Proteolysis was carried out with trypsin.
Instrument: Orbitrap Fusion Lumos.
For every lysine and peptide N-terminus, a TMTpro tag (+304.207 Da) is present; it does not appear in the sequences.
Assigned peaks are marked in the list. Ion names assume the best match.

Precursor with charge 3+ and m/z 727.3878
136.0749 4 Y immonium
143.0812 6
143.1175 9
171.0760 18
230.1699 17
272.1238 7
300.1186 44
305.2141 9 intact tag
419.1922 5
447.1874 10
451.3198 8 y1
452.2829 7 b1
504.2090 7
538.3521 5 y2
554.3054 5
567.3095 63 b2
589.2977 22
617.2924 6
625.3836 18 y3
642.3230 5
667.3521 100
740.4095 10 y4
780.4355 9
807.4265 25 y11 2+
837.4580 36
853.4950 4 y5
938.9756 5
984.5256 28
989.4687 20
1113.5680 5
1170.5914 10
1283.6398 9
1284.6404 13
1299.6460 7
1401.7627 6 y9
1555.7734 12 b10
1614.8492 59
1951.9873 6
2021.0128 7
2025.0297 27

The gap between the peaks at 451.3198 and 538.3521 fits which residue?
The match is serine (S): gap 87.0323, residue mass 87.0320.

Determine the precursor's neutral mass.
Computed: 2179.142 Da. Method: (m/z − 1.00728) × 3.

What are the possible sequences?
- FDPDRTQYIDSSK (0.99)

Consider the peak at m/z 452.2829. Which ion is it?
m/z 452.2829 is identified as b1, representing the first residue (F), charge 1+.

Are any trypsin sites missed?
The peptide has 1, after R5.

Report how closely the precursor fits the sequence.
m/z calculated: 727.3875. Resulting error: +0.4 ppm.

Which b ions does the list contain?
b1, b2 and b10.